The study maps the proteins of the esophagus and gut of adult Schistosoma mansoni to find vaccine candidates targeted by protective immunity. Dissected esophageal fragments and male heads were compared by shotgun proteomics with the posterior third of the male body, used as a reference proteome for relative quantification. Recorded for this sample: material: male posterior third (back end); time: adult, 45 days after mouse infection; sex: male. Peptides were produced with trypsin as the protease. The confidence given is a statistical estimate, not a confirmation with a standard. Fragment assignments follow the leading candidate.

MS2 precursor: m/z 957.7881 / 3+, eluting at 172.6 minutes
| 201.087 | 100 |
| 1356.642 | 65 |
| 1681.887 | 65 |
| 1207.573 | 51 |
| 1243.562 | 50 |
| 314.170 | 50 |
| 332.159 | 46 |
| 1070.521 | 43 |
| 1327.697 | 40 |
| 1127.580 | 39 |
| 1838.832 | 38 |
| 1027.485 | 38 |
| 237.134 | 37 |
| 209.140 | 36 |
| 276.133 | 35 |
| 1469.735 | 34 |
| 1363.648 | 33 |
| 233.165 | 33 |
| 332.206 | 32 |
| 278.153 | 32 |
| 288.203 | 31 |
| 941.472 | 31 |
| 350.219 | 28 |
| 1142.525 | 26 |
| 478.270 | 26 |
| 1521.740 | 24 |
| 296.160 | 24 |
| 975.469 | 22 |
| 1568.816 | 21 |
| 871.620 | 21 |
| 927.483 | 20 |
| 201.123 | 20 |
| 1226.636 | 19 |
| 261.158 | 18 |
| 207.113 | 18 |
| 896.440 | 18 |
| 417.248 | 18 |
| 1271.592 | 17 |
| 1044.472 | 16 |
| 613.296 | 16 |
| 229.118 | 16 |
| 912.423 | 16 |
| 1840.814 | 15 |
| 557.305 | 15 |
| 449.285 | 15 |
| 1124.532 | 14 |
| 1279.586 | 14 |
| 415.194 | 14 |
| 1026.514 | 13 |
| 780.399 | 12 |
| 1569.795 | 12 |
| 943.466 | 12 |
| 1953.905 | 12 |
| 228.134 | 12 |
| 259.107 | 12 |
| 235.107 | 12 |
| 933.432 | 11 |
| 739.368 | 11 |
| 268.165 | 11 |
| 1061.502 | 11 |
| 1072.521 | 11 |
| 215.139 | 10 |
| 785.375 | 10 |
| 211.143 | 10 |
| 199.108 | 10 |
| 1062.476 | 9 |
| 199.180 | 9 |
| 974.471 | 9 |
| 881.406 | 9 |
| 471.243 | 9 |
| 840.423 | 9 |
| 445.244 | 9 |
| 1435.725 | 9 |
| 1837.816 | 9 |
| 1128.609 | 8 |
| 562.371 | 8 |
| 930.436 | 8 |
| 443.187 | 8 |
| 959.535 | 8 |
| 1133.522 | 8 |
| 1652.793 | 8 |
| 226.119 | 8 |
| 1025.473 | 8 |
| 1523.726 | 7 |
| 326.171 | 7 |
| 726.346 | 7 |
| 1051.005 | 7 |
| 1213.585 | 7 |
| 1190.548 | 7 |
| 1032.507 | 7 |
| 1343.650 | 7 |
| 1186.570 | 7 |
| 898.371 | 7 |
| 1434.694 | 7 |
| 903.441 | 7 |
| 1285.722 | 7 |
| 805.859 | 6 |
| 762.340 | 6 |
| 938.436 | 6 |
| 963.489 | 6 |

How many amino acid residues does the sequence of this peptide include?
A total of 26 residues.

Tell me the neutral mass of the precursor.
2870.342 Da = 3 × (m/z − 1.00728).

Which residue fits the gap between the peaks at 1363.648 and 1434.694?
The difference is 71.046, which corresponds to alanine (A), residue mass 71.037.

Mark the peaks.
278.153 y2
478.270 y4
739.368 y6
840.423 y7
941.472 y8
471.243 y8²⁺
1070.521 y9
1207.573 y10
1363.648 y12
1434.694 y13
1521.740 y14
1838.832 y17
1279.586 y23²⁺
201.087 b2
314.170 b3
1190.548 y10-NH3
1133.522 y21-NH3²⁺
296.160 b3-H2O
903.441 b8-NH3
228.134 int(AGV)
332.159 int(PSF)
445.244 int(PSFL)

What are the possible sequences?
EALFQPSFLGMESAGVHETTFNSIMK (confident)

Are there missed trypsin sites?
Zero missed sites.

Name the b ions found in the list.
b2 and b3.